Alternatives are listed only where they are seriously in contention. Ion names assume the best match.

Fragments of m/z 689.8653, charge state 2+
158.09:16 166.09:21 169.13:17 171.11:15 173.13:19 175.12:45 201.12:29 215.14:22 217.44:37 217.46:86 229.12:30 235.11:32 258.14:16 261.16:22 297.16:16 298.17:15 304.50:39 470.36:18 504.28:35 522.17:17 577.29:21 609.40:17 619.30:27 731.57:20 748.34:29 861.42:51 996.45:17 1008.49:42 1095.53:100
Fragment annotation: 158.09: y1-NH3 | 171.11: b2 | 173.13: internal IS-CO | 175.12: y1 | 201.12: internal IS | 215.14: internal LT | 229.12: internal DL | 235.11: internal SF | 258.14: internal GIS | 261.16: internal FL | 504.28: y4 | 619.30: y5 | 748.34: y6 | 861.42: y7 | 1008.49: y8 | 1095.53: y9
Possible sequences:
1) LGISFLEDLTDR (99%)
Elemental formula: C61H99N15O21; Calculated monoisotopic mass: 1377.7140 Da; Share of listed intensity explained: 61%; Backbone bonds with an ion: 8 of 11; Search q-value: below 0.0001; Protein match: Zinc finger and BTB domain-containing protein 38 (ZBTB38, Q8NAP3); Protein positions: 114-125; Measured neutral mass: 1377.716 Da

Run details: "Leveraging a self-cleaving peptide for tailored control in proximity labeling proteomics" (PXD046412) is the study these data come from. The sample was sourced from Homo sapiens. Conditions of this sample: material: cells; extract: streptavidin pull-down of biotinylated proteins. Digest: trypsin. Instrument of acquisition: Q Exactive HF. Fragment m/z values are singly charged equivalents where a charge could be assigned, and as recorded otherwise.